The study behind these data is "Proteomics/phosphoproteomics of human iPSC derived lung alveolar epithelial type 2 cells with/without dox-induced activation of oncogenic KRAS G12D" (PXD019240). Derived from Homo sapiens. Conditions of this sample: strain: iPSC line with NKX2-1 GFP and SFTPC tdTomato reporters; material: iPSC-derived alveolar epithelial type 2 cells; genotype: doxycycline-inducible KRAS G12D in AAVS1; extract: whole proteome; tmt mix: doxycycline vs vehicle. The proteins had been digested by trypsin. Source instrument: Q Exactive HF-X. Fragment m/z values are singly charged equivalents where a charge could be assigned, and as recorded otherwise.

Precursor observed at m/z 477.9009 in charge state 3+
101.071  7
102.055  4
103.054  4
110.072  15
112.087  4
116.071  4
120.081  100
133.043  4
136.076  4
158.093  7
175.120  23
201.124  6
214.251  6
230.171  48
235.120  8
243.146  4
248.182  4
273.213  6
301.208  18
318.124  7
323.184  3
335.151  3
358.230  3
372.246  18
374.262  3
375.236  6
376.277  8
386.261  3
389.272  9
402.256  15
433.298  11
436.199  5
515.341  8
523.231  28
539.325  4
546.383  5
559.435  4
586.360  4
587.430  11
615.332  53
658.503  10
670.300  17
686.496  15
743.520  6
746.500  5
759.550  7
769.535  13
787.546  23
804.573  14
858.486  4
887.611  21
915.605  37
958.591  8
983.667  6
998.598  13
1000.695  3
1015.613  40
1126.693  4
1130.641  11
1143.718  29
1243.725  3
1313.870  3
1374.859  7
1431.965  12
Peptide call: [+229.1629]-AAQDFFSTC[+57.0215]R - secure
Elemental formula: C59[13C]4H95N16[15N]O19S | Species: Homo sapiens
Fragment ions: y1 +R 175.120, y2 +C[+57.0215] 335.151, y3 +T 436.199, y4 +S 523.231, y5 +F 670.300, b1 +[+229.1629]-A 301.208, b2 +A 372.246, b4 +QD 615.332, y1-NH3 158.093, y2-NH3 318.124, a1 273.213, immonium Q 101.071, immonium R-NH3 112.087, immonium F 120.081, immonium C(cam) 133.043, cleaved tag 230.171